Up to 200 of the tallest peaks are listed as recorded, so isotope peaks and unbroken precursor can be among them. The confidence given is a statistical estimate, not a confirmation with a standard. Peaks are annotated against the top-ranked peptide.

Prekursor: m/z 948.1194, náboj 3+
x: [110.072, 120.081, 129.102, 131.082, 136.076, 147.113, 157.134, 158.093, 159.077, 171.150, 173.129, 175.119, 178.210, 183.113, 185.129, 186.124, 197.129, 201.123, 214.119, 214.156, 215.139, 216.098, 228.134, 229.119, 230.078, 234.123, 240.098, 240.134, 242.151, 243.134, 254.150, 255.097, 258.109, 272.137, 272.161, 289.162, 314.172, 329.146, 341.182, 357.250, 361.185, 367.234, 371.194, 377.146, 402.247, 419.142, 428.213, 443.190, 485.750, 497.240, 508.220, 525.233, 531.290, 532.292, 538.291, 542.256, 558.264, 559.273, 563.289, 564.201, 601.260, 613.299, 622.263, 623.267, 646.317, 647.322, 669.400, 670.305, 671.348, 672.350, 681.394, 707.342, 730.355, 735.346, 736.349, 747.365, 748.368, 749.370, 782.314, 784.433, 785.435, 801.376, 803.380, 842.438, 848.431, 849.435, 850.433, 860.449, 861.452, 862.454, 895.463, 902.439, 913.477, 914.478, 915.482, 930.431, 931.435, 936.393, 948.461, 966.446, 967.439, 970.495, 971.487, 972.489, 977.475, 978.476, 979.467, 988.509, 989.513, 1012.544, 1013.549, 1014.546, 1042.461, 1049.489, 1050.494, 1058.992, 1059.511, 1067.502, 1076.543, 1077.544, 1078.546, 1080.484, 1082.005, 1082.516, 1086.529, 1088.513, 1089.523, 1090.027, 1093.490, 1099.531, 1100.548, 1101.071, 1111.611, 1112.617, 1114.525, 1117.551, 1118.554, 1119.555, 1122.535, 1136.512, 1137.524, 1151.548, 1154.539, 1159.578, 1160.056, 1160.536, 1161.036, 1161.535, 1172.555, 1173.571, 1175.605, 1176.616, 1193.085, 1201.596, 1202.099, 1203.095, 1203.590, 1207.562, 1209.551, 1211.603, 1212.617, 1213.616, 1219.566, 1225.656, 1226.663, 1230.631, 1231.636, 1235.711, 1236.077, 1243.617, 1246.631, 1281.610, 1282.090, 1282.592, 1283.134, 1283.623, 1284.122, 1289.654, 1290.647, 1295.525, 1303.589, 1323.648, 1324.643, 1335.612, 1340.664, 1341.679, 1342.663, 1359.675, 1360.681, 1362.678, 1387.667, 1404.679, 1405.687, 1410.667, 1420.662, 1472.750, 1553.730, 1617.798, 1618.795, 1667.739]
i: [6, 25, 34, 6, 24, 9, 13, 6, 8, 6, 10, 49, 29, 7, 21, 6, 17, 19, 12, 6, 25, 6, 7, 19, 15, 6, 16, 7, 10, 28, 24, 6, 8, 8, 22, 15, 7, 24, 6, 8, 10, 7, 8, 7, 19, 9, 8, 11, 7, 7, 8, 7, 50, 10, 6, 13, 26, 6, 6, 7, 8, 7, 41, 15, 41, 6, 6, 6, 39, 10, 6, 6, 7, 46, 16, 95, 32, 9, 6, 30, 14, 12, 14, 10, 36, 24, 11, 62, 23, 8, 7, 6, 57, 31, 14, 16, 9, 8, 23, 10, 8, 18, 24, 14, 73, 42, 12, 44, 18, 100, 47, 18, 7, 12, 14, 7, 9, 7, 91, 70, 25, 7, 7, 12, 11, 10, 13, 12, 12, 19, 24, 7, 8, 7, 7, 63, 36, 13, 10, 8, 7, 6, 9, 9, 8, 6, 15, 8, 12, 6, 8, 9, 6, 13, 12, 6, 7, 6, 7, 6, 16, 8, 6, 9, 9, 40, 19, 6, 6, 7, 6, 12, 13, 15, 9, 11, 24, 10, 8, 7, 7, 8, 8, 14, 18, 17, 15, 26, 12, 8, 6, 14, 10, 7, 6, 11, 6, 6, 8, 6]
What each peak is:
136.076 → imm. Y
157.134 → a2
158.093 → y1-NH3
175.119 → y1
185.129 → b2
214.119 → internal GGV
216.098 → internal SAG
254.150 → b3-H2O
272.137 → y2-H2O
272.161 → b3
329.146 → internal VDN
361.185 → y3
367.234 → b4-H2O
419.142 → internal SSED
428.213 → internal VDNV
508.220 → y4
558.264 → y5-CH4SO
559.273 → y5-CH4SO+i
622.263 → y5
623.267 → y5+i
671.348 → y6-CH4SO
672.350 → y6-CH4SO+i
735.346 → y6
736.349 → y6+i
784.433 → y7-CH4SO
785.435 → y7-CH4SO+i
803.380 → b8
848.431 → y7
849.435 → y7+i
850.433 → y7+2i
913.477 → y8-CH4SO
914.478 → y8-CH4SO+i
915.482 → y8-CH4SO+2i
966.446 → b9
967.439 → b9+i
977.475 → y8
978.476 → y8+i
979.467 → y8+2i
1012.544 → y9-CH4SO
1013.549 → y9-CH4SO+i
1014.546 → y9-CH4SO+2i
1049.489 → b10-H2O
1050.494 → b10-H2O+i
1059.511 → y9-NH3
1067.502 → b10
1076.543 → y9
1077.544 → y9+i
1078.546 → y9+2i
1111.611 → y10-CH4SO
1112.617 → y10-CH4SO+i
1136.512 → b11-H2O
1137.524 → b11-H2O+i
1175.605 → y10
1176.616 → y10+i
1225.656 → y11-CH4SO
1226.663 → y11-CH4SO+i
1289.654 → y11
1290.647 → y11+i
1387.667 → y12-NH3
1404.679 → y12
1405.687 → y12+i
1420.662 → b15-H2O
1617.798 → y15
1618.795 → y15+i
1667.739 → b17
Match: LASLSSEDYTSAGGVDNVVEIINM[+15.9949]ADR [firm]
PTMs: oxidation on M24; Calculated mass: 2841.3338 Da; Intensity explained: 42%; Backbone bonds with an ion: 17 of 26; Neutral mass: 2841.336 Da; Stretches of unproven order: L1-A2, L4-D8, S11-A12, G13-V15, A25-D26

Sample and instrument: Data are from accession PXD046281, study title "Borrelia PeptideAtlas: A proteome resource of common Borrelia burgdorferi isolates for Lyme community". The sample originates from Borreliella burgdorferi. Conditions of this sample: run type: fraction series; strain: B31-5A4; extract: total proteome, high pH reversed-phase fractionation; fraction: fraction 14.